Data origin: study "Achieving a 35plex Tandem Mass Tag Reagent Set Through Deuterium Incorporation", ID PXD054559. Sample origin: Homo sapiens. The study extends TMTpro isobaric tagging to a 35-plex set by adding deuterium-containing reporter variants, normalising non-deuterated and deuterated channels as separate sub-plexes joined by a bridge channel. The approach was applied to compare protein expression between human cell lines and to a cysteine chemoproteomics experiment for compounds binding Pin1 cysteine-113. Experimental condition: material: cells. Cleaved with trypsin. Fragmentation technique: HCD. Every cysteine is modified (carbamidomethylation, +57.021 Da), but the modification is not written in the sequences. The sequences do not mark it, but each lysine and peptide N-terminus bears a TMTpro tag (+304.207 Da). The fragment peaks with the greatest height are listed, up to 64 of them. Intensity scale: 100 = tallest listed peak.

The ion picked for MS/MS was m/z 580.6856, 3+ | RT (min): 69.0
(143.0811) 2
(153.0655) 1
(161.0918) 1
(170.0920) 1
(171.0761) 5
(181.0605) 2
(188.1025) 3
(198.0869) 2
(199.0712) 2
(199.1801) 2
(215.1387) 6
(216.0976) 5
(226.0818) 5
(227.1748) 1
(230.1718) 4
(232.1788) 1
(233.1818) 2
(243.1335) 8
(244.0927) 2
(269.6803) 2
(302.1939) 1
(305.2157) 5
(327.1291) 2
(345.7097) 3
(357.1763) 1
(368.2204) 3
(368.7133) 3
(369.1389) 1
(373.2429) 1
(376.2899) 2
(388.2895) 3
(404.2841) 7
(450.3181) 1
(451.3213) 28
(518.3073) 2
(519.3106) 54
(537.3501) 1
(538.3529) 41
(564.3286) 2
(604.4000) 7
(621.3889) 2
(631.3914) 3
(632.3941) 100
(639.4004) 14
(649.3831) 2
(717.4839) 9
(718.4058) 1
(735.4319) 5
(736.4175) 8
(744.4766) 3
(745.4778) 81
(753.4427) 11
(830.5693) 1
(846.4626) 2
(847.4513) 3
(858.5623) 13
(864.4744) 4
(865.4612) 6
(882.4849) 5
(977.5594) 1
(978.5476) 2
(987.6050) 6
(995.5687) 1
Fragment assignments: 451.32 (y1) | 538.35 (y2) | 269.68 (y2++) | 639.40 (y3) | 753.44 (y4) | 882.48 (y5) | 995.57 (y6) | 404.28 (b1) | 519.31 (b2) | 632.39 (b3) | 745.48 (b4) | 858.56 (b5) | 987.61 (b6) | 621.39 (y3-H2O) | 735.43 (y4-H2O) | 736.42 (y4-NH3) | 368.22 (y4-H2O++) | 368.71 (y4-NH3++) | 864.47 (y5-H2O) | 865.46 (y5-NH3) | 977.56 (y6-H2O) | 978.55 (y6-NH3) | 376.29 (a1) | 604.40 (a3) | 717.48 (a4) | 830.57 (a5) | 188.10 (int NT-CO) | 198.09 (int NT-H2O) | 199.18 (int LI-CO) | 215.14 (int LE-CO) | 216.10 (int NT) | 226.08 (int EN-H2O) | 227.17 (int LI) | 243.13 (int LE) | 244.09 (int EN) | 357.18 (int LEN) | 305.22 (whole tag)
Peptide matches:
1. VDLILENTSK 0.99
Modified residues: only the fixed ones
Calculated mass: 1739.0326 Da
Intensity explained: 90%
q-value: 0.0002
Protein match: Ribosome biogenesis protein NOP53 (NOP53, Q9NZM5)
Protein's organism: Homo sapiens
Residues whose order the peaks leave open: none